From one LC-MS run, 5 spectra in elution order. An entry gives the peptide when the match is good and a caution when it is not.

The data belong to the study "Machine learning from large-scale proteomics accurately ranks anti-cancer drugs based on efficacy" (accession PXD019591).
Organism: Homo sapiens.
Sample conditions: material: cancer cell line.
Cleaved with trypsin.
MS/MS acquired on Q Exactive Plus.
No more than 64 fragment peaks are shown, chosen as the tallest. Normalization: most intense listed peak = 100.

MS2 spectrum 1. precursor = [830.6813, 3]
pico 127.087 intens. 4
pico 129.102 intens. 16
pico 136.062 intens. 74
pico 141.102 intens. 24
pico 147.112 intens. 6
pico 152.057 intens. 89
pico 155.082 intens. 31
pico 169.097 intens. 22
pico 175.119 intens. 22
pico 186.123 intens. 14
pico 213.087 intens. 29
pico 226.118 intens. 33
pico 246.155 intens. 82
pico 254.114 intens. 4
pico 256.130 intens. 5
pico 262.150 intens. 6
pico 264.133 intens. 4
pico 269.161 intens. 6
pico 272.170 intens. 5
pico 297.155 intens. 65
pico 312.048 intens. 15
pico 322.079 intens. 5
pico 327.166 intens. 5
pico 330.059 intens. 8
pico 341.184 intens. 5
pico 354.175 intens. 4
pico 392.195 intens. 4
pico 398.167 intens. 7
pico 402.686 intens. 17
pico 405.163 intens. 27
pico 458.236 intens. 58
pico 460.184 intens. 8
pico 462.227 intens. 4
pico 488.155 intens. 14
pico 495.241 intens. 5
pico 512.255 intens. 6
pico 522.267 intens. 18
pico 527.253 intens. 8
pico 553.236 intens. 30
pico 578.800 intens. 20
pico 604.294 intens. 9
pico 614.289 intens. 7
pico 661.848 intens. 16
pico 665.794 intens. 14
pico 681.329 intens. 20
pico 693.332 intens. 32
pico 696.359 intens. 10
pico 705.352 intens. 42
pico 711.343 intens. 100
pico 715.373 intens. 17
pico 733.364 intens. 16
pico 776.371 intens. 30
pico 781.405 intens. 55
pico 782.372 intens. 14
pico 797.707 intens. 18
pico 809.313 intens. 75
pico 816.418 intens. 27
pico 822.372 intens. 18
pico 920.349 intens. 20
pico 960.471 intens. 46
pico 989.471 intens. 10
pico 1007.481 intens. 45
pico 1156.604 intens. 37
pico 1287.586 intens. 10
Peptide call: GGAPDPS[Phospho]PGATATPGAPAQPSS[Phospho]PDAR - weak; alternatively GGAPDPSPGATAT[Phospho]PGAPAQPSS[Phospho]PDAR - very weak; alternatively GGAPDPSPGAT[Phospho]ATPGAPAQPSS[Phospho]PDAR - very weak
Same sequence; the site is what is uncertain.
Source protein: Zinc finger and BTB domain-containing protein 7A (ZBTB7A, O95365); Measured neutral mass: 2489.022 Da
Fragment matches under the best match:
pico 127.087 intens. 4 (?)
pico 129.102 intens. 16 (?)
pico 136.062 intens. 74 (?)
pico 141.102 intens. 24 (?)
pico 147.112 intens. 6 (?)
pico 152.057 intens. 89 (?)
pico 155.082 intens. 31 (?)
pico 169.097 intens. 22 (?)
pico 175.119 intens. 22 (y1)
pico 186.123 intens. 14 (?)
pico 213.087 intens. 29 (?)
pico 226.118 intens. 33 (int(GAP))
pico 246.155 intens. 82 (y2)
pico 254.114 intens. 4 (?)
pico 256.130 intens. 5 (int(TPG))
pico 262.150 intens. 6 (?)
pico 264.133 intens. 4 (y5-H3PO4++)
pico 269.161 intens. 6 (?)
pico 272.170 intens. 5 (?)
pico 297.155 intens. 65 (int(PAQ))
pico 312.048 intens. 15 (?)
pico 322.079 intens. 5 (int(S[Phospho]PG))
pico 327.166 intens. 5 (int(PGAT))
pico 330.059 intens. 8 (?)
pico 341.184 intens. 5 (?)
pico 354.175 intens. 4 (?)
pico 392.195 intens. 4 (?)
pico 398.167 intens. 7 (b5)
pico 402.686 intens. 17 (?)
pico 405.163 intens. 27 (y7++)
pico 458.236 intens. 58 (y4)
pico 460.184 intens. 8 (y8-H2O++)
pico 462.227 intens. 4 (?)
pico 488.155 intens. 14 (?)
pico 495.241 intens. 5 (?)
pico 512.255 intens. 6 (?)
pico 522.267 intens. 18 (int(PGAPAQ))
pico 527.253 intens. 8 (y5-H3PO4)
pico 553.236 intens. 30 (y10++)
pico 578.800 intens. 20 (?)
pico 604.294 intens. 9 (?)
pico 614.289 intens. 7 (y6-H3PO4)
pico 661.848 intens. 16 (?)
pico 665.794 intens. 14 (y13++)
pico 681.329 intens. 20 (?)
pico 693.332 intens. 32 (?)
pico 696.359 intens. 10 (?)
pico 705.352 intens. 42 (?)
pico 711.343 intens. 100 (y7-H3PO4)
pico 715.373 intens. 17 (?)
pico 733.364 intens. 16 (?)
pico 776.371 intens. 30 (?)
pico 781.405 intens. 55 (?)
pico 782.372 intens. 14 (?)
pico 797.707 intens. 18 (?)
pico 809.313 intens. 75 (y7)
pico 816.418 intens. 27 (?)
pico 822.372 intens. 18 (?)
pico 920.349 intens. 20 (y8-NH3)
pico 960.471 intens. 46 (?)
pico 989.471 intens. 10 (?)
pico 1007.481 intens. 45 (y10-H3PO4)
pico 1156.604 intens. 37 (?)
pico 1287.586 intens. 10 (b16-H3PO4)

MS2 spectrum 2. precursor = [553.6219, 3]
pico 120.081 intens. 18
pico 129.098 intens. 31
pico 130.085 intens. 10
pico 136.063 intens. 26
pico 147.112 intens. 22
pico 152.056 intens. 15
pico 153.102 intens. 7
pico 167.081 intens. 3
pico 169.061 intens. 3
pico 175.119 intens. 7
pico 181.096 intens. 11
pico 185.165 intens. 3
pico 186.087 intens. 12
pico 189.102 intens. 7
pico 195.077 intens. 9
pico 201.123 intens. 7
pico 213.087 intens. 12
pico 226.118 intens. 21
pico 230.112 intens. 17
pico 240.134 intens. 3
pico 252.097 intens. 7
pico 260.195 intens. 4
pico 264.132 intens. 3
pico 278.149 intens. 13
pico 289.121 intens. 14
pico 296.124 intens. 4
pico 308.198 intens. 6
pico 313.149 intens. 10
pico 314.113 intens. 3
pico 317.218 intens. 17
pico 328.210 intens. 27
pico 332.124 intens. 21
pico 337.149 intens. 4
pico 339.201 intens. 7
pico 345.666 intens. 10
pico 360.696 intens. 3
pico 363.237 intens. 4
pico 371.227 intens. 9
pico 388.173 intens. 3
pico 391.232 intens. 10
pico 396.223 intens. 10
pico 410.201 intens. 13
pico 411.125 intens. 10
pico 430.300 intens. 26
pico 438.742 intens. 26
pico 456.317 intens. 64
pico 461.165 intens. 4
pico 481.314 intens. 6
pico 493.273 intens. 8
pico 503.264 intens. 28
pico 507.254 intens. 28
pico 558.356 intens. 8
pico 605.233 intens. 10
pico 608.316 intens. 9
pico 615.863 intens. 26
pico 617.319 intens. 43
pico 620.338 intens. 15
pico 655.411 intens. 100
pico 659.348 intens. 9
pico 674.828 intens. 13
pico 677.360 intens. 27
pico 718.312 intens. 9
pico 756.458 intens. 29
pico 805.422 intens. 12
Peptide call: TQT[Phospho]PPLGQTPQLGLK - very strong
Monoisotopic mass: 1657.8440 Da; Share of listed intensity explained: 52%; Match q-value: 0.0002; Source protein: Eukaryotic translation initiation factor 4 gamma 2 (EIF4G2, P78344); Measured neutral mass: 1657.844 Da
Fragment matches:
pico 120.081 intens. 18 (?)
pico 129.098 intens. 31 (?)
pico 130.085 intens. 10 (y1-NH3)
pico 136.063 intens. 26 (?)
pico 147.112 intens. 22 (y1)
pico 152.056 intens. 15 (?)
pico 153.102 intens. 7 (?)
pico 167.081 intens. 3 (?)
pico 169.061 intens. 3 (?)
pico 175.119 intens. 7 (?)
pico 181.096 intens. 11 (?)
pico 185.165 intens. 3 (?)
pico 186.087 intens. 12 (int(GQ))
pico 189.102 intens. 7 (?)
pico 195.077 intens. 9 (?)
pico 201.123 intens. 7 (?)
pico 213.087 intens. 12 (b2-NH3)
pico 226.118 intens. 21 (int(PQ))
pico 230.112 intens. 17 (b2)
pico 240.134 intens. 3 (?)
pico 252.097 intens. 7 (?)
pico 260.195 intens. 4 (y2)
pico 264.132 intens. 3 (?)
pico 278.149 intens. 13 (?)
pico 289.121 intens. 14 (?)
pico 296.124 intens. 4 (?)
pico 308.198 intens. 6 (int(PPL))
pico 313.149 intens. 10 (b3-H3PO4)
pico 314.113 intens. 3 (?)
pico 317.218 intens. 17 (y3)
pico 328.210 intens. 27 (y6++)
pico 332.124 intens. 21 (?)
pico 337.149 intens. 4 (?)
pico 339.201 intens. 7 (int(PQL))
pico 345.666 intens. 10 (?)
pico 360.696 intens. 3 (?)
pico 363.237 intens. 4 (?)
pico 371.227 intens. 9 (?)
pico 388.173 intens. 3 (?)
pico 391.232 intens. 10 (?)
pico 396.223 intens. 10 (int(PLGQ))
pico 410.201 intens. 13 (b4-H3PO4)
pico 411.125 intens. 10 (b3)
pico 430.300 intens. 26 (y4)
pico 438.742 intens. 26 (?)
pico 456.317 intens. 64 (?)
pico 461.165 intens. 4 (?)
pico 481.314 intens. 6 (?)
pico 493.273 intens. 8 (int(PPLGQ))
pico 503.264 intens. 28 (?)
pico 507.254 intens. 28 (b5-H3PO4)
pico 558.356 intens. 8 (y5)
pico 605.233 intens. 10 (b5)
pico 608.316 intens. 9 (?)
pico 615.863 intens. 26 (y12-H2O++)
pico 617.319 intens. 43 (?)
pico 620.338 intens. 15 (b6-H3PO4)
pico 655.411 intens. 100 (y6)
pico 659.348 intens. 9 (?)
pico 674.828 intens. 13 (?)
pico 677.360 intens. 27 (b7-H3PO4)
pico 718.312 intens. 9 (b6)
pico 756.458 intens. 29 (y7)
pico 805.422 intens. 12 (b8-H3PO4)

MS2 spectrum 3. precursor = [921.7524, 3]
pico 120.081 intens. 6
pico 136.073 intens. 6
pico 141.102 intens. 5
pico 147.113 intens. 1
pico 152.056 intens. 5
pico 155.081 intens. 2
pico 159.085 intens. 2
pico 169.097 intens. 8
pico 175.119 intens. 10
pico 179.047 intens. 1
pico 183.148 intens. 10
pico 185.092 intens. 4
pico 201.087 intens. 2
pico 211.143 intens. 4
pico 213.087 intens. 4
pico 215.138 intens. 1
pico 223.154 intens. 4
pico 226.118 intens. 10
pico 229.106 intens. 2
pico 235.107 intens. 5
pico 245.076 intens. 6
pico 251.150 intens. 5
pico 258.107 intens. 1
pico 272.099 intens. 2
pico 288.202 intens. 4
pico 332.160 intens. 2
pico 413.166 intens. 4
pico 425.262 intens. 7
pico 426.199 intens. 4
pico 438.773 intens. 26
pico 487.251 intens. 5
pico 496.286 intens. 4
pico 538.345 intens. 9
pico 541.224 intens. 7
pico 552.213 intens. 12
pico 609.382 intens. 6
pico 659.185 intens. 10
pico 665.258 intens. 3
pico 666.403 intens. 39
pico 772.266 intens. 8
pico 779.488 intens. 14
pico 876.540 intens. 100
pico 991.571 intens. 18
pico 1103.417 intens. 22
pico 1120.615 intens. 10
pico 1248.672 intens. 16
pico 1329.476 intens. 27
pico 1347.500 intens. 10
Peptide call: EDPAY[Phospho]LHYYDPAGAEDPLGAIHLR - weak; alternatively EDPAYLHY[Phospho]YDPAGAEDPLGAIHLR - very weak; alternatively EDPAYLHYY[Phospho]DPAGAEDPLGAIHLR - very weak
Same sequence; the site is what is uncertain.
Source protein: Pleckstrin (PLEK, P08567); Measured neutral mass: 2762.235 Da
Fragment matches under the best match:
pico 120.081 intens. 6 (?)
pico 136.073 intens. 6 (immonium Y)
pico 141.102 intens. 5 (int(PA-CO))
pico 147.113 intens. 1 (?)
pico 152.056 intens. 5 (?)
pico 155.081 intens. 2 (?)
pico 159.085 intens. 2 (?)
pico 169.097 intens. 8 (int(PA))
pico 175.119 intens. 10 (y1)
pico 179.047 intens. 1 (?)
pico 183.148 intens. 10 (int(PL-CO))
pico 185.092 intens. 4 (int(DP-CO))
pico 201.087 intens. 2 (int(AE))
pico 211.143 intens. 4 (int(PL))
pico 213.087 intens. 4 (int(DP))
pico 215.138 intens. 1 (?)
pico 223.154 intens. 4 (int(LH-CO))
pico 226.118 intens. 10 (int(PAG))
pico 229.106 intens. 2 (?)
pico 235.107 intens. 5 (?)
pico 245.076 intens. 6 (b2)
pico 251.150 intens. 5 (int(LH))
pico 258.107 intens. 1 (int(GAE))
pico 272.099 intens. 2 (?)
pico 288.202 intens. 4 (y2)
pico 332.160 intens. 2 (?)
pico 413.166 intens. 4 (b4)
pico 425.262 intens. 7 (y3)
pico 426.199 intens. 4 (int(PAGAE))
pico 438.773 intens. 26 (y8++)
pico 487.251 intens. 5 (?)
pico 496.286 intens. 4 (y9++)
pico 538.345 intens. 9 (y4)
pico 541.224 intens. 7 (int(PAGAED))
pico 552.213 intens. 12 (?)
pico 609.382 intens. 6 (y5)
pico 659.185 intens. 10 (?)
pico 665.258 intens. 3 (?)
pico 666.403 intens. 39 (y6)
pico 772.266 intens. 8 (?)
pico 779.488 intens. 14 (y7)
pico 876.540 intens. 100 (y8)
pico 991.571 intens. 18 (y9)
pico 1103.417 intens. 22 (?)
pico 1120.615 intens. 10 (y10)
pico 1248.672 intens. 16 (y12)
pico 1329.476 intens. 27 (b10-H2O)
pico 1347.500 intens. 10 (b10)

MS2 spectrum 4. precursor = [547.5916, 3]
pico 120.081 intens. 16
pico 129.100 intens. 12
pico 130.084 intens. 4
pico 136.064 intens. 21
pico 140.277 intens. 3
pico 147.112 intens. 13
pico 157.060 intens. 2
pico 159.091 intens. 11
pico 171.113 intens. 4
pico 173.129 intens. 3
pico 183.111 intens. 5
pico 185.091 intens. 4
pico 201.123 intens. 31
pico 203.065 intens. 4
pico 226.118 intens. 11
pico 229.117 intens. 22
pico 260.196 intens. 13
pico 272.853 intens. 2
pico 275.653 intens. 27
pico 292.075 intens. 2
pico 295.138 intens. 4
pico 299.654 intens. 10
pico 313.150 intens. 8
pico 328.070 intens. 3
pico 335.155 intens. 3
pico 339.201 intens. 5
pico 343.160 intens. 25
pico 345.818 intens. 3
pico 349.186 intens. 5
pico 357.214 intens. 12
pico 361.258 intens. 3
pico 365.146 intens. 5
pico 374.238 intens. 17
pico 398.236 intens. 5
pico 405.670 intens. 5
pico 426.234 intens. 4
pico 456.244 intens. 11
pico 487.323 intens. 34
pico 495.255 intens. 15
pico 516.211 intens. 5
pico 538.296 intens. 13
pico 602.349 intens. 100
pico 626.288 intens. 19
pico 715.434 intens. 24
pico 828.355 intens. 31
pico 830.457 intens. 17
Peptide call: SPQIS[Phospho]MSDIDLNLK - strong; alternatively SPQISMS[Phospho]DIDLNLK - very weak
Same sequence; the site is what is uncertain.
Monoisotopic mass: 1639.7528 Da; Share of listed intensity explained: 75%; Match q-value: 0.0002; Source protein: Neuroblast differentiation-associated protein AHNAK (AHNAK, Q09666); Measured neutral mass: 1639.753 Da
Fragment matches under the best match:
pico 120.081 intens. 16 (?)
pico 129.100 intens. 12 (y1-H2O)
pico 130.084 intens. 4 (y1-NH3)
pico 136.064 intens. 21 (?)
pico 140.277 intens. 3 (?)
pico 147.112 intens. 13 (y1)
pico 157.060 intens. 2 (?)
pico 159.091 intens. 11 (?)
pico 171.113 intens. 4 (?)
pico 173.129 intens. 3 (?)
pico 183.111 intens. 5 (?)
pico 185.091 intens. 4 (b2)
pico 201.123 intens. 31 (int(DI-CO))
pico 203.065 intens. 4 (int(SD))
pico 226.118 intens. 11 (int(PQ))
pico 229.117 intens. 22 (int(DI))
pico 260.196 intens. 13 (y2)
pico 272.853 intens. 2 (?)
pico 275.653 intens. 27 (?)
pico 292.075 intens. 2 (?)
pico 295.138 intens. 4 (b3-H2O)
pico 299.654 intens. 10 (?)
pico 313.150 intens. 8 (b3)
pico 328.070 intens. 3 (?)
pico 335.155 intens. 3 (?)
pico 339.201 intens. 5 (int(PQI))
pico 343.160 intens. 25 (int(DLN))
pico 345.818 intens. 3 (?)
pico 349.186 intens. 5 (?)
pico 357.214 intens. 12 (y3-NH3)
pico 361.258 intens. 3 (?)
pico 365.146 intens. 5 (?)
pico 374.238 intens. 17 (y3)
pico 398.236 intens. 5 (a4)
pico 405.670 intens. 5 (?)
pico 426.234 intens. 4 (b4)
pico 456.244 intens. 11 (int(IDLN))
pico 487.323 intens. 34 (y4)
pico 495.255 intens. 15 (b5-H3PO4)
pico 516.211 intens. 5 (?)
pico 538.296 intens. 13 (?)
pico 602.349 intens. 100 (y5)
pico 626.288 intens. 19 (b6-H3PO4)
pico 715.434 intens. 24 (y6)
pico 828.355 intens. 31 (b8-H3PO4)
pico 830.457 intens. 17 (y7)

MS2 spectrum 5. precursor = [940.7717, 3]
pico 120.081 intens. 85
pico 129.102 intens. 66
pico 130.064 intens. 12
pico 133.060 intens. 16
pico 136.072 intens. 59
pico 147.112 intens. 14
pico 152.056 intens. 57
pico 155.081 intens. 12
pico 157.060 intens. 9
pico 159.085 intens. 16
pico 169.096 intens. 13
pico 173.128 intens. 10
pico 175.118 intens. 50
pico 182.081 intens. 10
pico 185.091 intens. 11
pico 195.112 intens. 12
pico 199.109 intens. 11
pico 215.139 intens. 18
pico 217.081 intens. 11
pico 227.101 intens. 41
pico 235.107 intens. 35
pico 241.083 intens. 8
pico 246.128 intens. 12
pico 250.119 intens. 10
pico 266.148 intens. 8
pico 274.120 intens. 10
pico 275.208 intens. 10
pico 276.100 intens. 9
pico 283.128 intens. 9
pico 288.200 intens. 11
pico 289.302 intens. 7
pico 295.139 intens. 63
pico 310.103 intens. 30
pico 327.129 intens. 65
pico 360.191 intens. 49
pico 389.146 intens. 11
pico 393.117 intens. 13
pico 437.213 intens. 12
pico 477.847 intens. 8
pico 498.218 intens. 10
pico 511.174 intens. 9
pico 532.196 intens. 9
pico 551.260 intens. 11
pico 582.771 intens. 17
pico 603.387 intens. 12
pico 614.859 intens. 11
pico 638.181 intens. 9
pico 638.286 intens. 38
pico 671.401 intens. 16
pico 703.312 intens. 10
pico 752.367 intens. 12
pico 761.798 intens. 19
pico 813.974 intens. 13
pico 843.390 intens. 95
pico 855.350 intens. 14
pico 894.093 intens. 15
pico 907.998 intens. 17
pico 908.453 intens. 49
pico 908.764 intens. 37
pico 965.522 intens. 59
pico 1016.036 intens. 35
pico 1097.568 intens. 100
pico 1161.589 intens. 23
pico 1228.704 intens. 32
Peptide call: DSS[Phospho]QEYTDSTGIDLHEFLVNTLKK - weak; alternatively DS[Phospho]SQEYTDSTGIDLHEFLVNTLKK - weak
Same sequence; the site is what is uncertain.
Source protein: R3H domain-containing protein 2 (R3HDM2, Q9Y2K5); Measured neutral mass: 2819.293 Da
Fragment matches under the best match:
pico 120.081 intens. 85 (immonium F)
pico 129.102 intens. 66 (y1-H2O)
pico 130.064 intens. 12 (?)
pico 133.060 intens. 16 (?)
pico 136.072 intens. 59 (?)
pico 147.112 intens. 14 (y1)
pico 152.056 intens. 57 (?)
pico 155.081 intens. 12 (?)
pico 157.060 intens. 9 (?)
pico 159.085 intens. 16 (?)
pico 169.096 intens. 13 (?)
pico 173.128 intens. 10 (?)
pico 175.118 intens. 50 (?)
pico 182.081 intens. 10 (?)
pico 185.091 intens. 11 (?)
pico 195.112 intens. 12 (?)
pico 199.109 intens. 11 (?)
pico 215.139 intens. 18 (?)
pico 217.081 intens. 11 (?)
pico 227.101 intens. 41 (?)
pico 235.107 intens. 35 (?)
pico 241.083 intens. 8 (?)
pico 246.128 intens. 12 (?)
pico 250.119 intens. 10 (?)
pico 266.148 intens. 8 (?)
pico 274.120 intens. 10 (?)
pico 275.208 intens. 10 (y2)
pico 276.100 intens. 9 (?)
pico 283.128 intens. 9 (?)
pico 288.200 intens. 11 (?)
pico 289.302 intens. 7 (?)
pico 295.139 intens. 63 (?)
pico 310.103 intens. 30 (?)
pico 327.129 intens. 65 (?)
pico 360.191 intens. 49 (?)
pico 389.146 intens. 11 (?)
pico 393.117 intens. 13 (?)
pico 437.213 intens. 12 (?)
pico 477.847 intens. 8 (?)
pico 498.218 intens. 10 (?)
pico 511.174 intens. 9 (?)
pico 532.196 intens. 9 (?)
pico 551.260 intens. 11 (?)
pico 582.771 intens. 17 (?)
pico 603.387 intens. 12 (y5)
pico 614.859 intens. 11 (y10++)
pico 638.181 intens. 9 (?)
pico 638.286 intens. 38 (?)
pico 671.401 intens. 16 (y11++)
pico 703.312 intens. 10 (?)
pico 752.367 intens. 12 (?)
pico 761.798 intens. 19 (?)
pico 813.974 intens. 13 (y14++)
pico 843.390 intens. 95 (?)
pico 855.350 intens. 14 (?)
pico 894.093 intens. 15 (?)
pico 907.998 intens. 17 (y16++)
pico 908.453 intens. 49 (?)
pico 908.764 intens. 37 (?)
pico 965.522 intens. 59 (y17++)
pico 1016.036 intens. 35 (y18++)
pico 1097.568 intens. 100 (y19++)
pico 1161.589 intens. 23 (?)
pico 1228.704 intens. 32 (y10)